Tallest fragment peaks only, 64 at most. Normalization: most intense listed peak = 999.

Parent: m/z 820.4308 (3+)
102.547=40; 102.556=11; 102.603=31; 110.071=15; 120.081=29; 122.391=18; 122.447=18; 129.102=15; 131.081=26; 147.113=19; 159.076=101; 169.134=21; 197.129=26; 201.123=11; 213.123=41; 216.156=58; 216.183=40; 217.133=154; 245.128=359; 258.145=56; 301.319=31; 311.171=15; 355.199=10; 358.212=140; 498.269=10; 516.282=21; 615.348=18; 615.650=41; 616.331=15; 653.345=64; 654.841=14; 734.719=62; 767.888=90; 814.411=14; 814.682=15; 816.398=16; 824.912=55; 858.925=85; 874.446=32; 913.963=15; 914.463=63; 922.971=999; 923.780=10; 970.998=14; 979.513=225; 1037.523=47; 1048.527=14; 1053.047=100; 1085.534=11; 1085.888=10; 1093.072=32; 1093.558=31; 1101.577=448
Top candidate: SAVPFLPVNPEYSATRNQGRQK
Estimated confidence: almost certain, 99%
Mods: none | Theoretical neutral mass: 2458.2717 Da | Precursor neutral mass: 2458.271 Da | Residues whose order the peaks leave open: S1-A2, P10-E11, Y12-Q21
Fragment assignments:
| m/z | ion |
|---|---|
| 120.081 | immonium F |
| 129.102 | y1-H2O |
| 131.081 | a2 |
| 147.113 | y1 |
| 159.076 | b2 |
| 169.134 | int VP-CO |
| 197.129 | int VP |
| 217.133 | int PF-CO |
| 245.128 | int PF |
| 258.145 | b3 |
| 311.171 | int PVN |
| 355.199 | b4 |
| 358.212 | int PFL |
| 615.348 | b6 |
| 654.841 | y11++ |
| 734.719 | y19+++ |
| 767.888 | y13++ |
| 816.398 | y14-NH3++ |
| 824.912 | y14++ |
| 874.446 | y15++ |
| 913.963 | b17-NH3++ |
| 914.463 | y16-NH3++ |
| 922.971 | y16++ |
| 970.998 | y17-NH3++ |
| 979.513 | y17++ |
| 1053.047 | y18++ |
| 1101.577 | y19++ |

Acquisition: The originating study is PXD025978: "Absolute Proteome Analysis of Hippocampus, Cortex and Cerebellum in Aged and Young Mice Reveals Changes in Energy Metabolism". The sample analysed here came from Mus musculus. Recorded for this sample: strain: C57BL/10J; extract: SDS lysate, MED FASP LysC and trypsin digest. Enzyme: trypsin. Acquisition: HCD on Q Exactive HF.